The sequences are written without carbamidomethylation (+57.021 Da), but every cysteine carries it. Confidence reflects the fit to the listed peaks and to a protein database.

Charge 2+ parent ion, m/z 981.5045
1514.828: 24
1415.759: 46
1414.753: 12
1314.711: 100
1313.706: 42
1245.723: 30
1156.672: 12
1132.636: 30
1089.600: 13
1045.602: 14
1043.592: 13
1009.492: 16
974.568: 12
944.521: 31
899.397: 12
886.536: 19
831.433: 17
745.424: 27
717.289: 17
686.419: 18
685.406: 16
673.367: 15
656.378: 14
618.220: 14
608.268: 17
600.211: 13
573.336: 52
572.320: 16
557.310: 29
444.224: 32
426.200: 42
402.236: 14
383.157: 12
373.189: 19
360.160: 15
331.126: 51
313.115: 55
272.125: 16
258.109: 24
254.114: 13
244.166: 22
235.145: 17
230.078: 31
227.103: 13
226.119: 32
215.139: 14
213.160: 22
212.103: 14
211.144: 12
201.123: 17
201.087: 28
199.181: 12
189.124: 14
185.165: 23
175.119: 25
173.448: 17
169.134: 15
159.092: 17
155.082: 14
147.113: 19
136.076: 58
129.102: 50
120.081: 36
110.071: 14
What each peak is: 189.124 y2 +VA; 745.424 y8; 974.568 y10 +TK; 1045.602 y11 +A; 1132.636 y12 +S; 1245.723 y13 +L; 201.087 b2 +EA; 272.125 b3 +A; 618.220 b6 +EGC; 717.289 b7 +V; 254.114 b3-H2O; 383.157 b4-H2O; 600.211 b6-H2O; 899.397 b9-H2O; 120.081 immonium F
Candidates, best first: {"EAAEGCVLSATKPGFAAIVA": "90%"}
Mods: only the fixed ones
Molecular formula: C86H140N22O28S
Share of listed intensity explained: 19%
Backbone bonds with an ion: 9 of 19
Observed mass: 1960.994 Da
Termini: one end was not made by the enzyme
Order not shown by the fragments: E1-A2, E4-C6, T11-K12, P13-I18, V19-A20

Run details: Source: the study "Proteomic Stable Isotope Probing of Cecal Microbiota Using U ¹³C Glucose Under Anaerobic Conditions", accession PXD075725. Recorded for this sample: organism: mouse cecal microbiota; treatment: 100% U-13C glucose labelling; medium: deoxygenated M9 medium with 0.3 g/L sodium thioglycolate; setting: anaerobic incubation. Protease for the digest: trypsin. Peptides were fragmented with HCD and the spectra were recorded on Orbitrap Fusion Lumos.